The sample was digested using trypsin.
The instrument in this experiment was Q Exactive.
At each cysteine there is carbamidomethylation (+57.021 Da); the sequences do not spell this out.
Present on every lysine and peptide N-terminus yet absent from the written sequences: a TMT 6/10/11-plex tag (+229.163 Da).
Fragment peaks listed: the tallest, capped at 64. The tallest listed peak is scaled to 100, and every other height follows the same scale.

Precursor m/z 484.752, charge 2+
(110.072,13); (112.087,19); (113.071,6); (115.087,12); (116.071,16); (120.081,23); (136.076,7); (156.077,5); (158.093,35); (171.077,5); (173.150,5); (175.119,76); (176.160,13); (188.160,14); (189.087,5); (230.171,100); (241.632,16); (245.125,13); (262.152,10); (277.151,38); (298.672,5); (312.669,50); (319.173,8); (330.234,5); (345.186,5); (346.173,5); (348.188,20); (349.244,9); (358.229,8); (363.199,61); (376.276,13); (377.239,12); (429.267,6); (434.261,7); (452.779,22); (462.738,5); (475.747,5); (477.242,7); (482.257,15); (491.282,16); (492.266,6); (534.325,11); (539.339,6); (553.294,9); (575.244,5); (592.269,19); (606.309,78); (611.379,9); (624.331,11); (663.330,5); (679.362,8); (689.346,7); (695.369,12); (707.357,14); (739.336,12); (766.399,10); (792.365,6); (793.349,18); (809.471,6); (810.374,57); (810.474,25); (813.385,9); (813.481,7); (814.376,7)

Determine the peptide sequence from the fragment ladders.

Precursor record: m/z 484.752 | charge 2+ | neutral mass 967.489 Da.

With water plus a proton (19.018) as the starting point, the y ladder from the C-terminus reads:
y1 175.119: +156.101 = R
y2 262.152: +87.033 = S
y3 363.199: +101.047 = T
y(n) 592.269: +229.070 = maybe D + N; order not shown
Gap between the last y ion and the whole peptide (MH+): 376.23 = F with the terminal +229.16

Reading the b ions from the N-terminus, with a proton (1.007) as the start:
b1 377.239: +376.232 = F with the terminal +229.16
b2 434.261: +57.022 = G
b3 491.282: +57.021 = G
b4 606.309: +115.027 = D
b5 707.357: +101.048 = T
From the last b ion up to MH+ less water: 243.13 = maybe R + S; order not shown

The spectrum matches FGGDTSR, whose calculated mass is 967.493 Da.

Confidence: secure
Matched peaks:
immonium R-NH3 112.087
immonium F 120.081
y1-NH3 158.093
y1 175.119
whole tag 230.171
y2-NH3 245.125
y2 262.152
y3-H2O 345.186
y3-NH3 346.173
a1 349.244
y3 363.199
b1 377.239
b2 434.261
precursor-H2O(2+) 475.747
b3 491.282
y6-NH3 575.244
y6 592.269
b4 606.309
a5 679.362
b5-H2O 689.346
b5 707.357